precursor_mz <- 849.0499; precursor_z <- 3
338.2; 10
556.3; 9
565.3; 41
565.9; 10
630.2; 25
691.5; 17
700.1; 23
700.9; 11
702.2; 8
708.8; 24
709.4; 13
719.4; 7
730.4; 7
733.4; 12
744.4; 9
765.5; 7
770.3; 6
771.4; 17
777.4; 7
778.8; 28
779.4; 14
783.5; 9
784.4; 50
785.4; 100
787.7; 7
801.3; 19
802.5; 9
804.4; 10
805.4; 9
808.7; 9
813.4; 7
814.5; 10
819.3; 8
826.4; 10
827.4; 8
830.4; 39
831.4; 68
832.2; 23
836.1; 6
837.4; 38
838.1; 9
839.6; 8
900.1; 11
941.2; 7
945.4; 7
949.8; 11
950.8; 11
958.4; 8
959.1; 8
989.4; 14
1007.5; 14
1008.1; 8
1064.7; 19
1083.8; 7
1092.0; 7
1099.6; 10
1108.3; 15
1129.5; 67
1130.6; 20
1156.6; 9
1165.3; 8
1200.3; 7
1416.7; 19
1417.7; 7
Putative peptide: DTNSNNTNKPSNEPSSNNPGLTDK (very strong, 98%)
PTMs: none
Formula: C100H161N33O45
Calculated mass: 2544.1324 Da
Matched intensity: 34%
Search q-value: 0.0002
From protein: Cell wall binding protein cwp27 (cwp27, Q188M7)
Assigned peaks:
1129.5  y11
565.3  y11^2
778.8  y15^2
630.2  y6 or y12^2
708.8  b13^2
1130.6  y11 isotope
1064.7  y20^2
1416.7  b13
801.3  b15^2
1108.3  y21^2
989.4  b9
900.1  y17^2
744.4  y7
958.4  b18^2
1165.3  y22^2
1417.7  b13 isotope
1092.0  b21^2
1200.3  b23^2
945.4  y9
777.4  y22^3

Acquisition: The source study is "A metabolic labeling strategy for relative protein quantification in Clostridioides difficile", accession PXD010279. Material from Clostridioides difficile 630 was analysed. The sample: strain: 630Δerm; material: cells; extract: cytosolic protein fraction; medium: brain heart infusion (BHI) complex medium; time: late exponential phase; internal standard: 15N-labelled cells grown on 15N-CDCM. Digestion enzyme: trypsin. Acquisition: CID on LTQ Orbitrap Velos. Fragment m/z values are accurate only to about 0.5.